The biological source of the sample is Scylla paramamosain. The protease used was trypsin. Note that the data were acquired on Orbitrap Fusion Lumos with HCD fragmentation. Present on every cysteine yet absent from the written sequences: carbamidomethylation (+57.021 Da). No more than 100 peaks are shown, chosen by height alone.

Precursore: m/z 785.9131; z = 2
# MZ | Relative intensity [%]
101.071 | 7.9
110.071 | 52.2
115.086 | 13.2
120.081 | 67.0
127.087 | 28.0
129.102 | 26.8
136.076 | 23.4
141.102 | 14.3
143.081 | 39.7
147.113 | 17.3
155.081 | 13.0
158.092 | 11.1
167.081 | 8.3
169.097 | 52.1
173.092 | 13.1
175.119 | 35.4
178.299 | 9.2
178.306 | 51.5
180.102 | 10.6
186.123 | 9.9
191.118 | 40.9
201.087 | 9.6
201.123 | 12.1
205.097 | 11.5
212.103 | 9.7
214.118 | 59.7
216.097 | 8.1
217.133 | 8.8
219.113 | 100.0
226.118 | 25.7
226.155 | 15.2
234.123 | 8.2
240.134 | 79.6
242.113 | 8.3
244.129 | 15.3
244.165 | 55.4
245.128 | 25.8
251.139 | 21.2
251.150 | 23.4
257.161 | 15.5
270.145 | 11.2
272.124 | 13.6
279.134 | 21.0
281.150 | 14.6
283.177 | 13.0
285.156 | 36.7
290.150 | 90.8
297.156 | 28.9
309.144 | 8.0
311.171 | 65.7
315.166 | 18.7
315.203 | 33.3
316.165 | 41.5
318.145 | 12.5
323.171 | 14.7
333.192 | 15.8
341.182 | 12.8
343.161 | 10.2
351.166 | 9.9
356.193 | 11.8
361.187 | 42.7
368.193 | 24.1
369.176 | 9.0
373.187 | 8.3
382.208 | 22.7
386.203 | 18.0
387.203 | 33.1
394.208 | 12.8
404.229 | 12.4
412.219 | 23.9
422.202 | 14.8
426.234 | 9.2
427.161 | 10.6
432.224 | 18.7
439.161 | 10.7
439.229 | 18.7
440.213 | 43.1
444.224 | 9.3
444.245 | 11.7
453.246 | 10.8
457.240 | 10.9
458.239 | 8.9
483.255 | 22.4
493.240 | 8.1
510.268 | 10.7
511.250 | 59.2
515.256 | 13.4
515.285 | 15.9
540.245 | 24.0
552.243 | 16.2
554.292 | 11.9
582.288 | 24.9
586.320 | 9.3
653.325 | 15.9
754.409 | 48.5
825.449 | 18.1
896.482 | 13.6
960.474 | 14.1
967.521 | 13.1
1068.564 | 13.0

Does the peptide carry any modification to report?
No modifications to list.

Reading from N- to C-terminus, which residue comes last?
Lysine, symbol K.

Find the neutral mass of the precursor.
Evaluating 2 × (m/z − 1.00728) gives 1569.812 Da.

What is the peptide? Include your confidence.
FAAAAATAAAPAAAEAPK - near certain

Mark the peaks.
imm F = 120.081, y1-18 = 129.102, y1 = 147.113, a2 = 191.118, AAA internal = 214.118, b2 = 219.113, AAT-18 internal = 226.118, y2-18 = 226.155, AAP internal = 240.134, AAT internal = 244.129, y2 = 244.165, AAE internal = 272.124, AAAA internal = 285.156, b3 = 290.150, AAAP internal = 311.171, AAAT internal = 315.166, y3 = 315.203, a4 = 333.192, AAAE internal = 343.161, b4 = 361.187, AEAP internal = 369.176, a5 = 404.229, y4-18 = 426.234, b5 = 432.224, PAAAE internal = 440.213, y4 = 444.245, PAAAEA internal = 511.250, y5 = 515.285, y6 = 586.320, y8 = 754.409, y9 = 825.449, y10 = 896.482, y11 = 967.521, y12 = 1068.564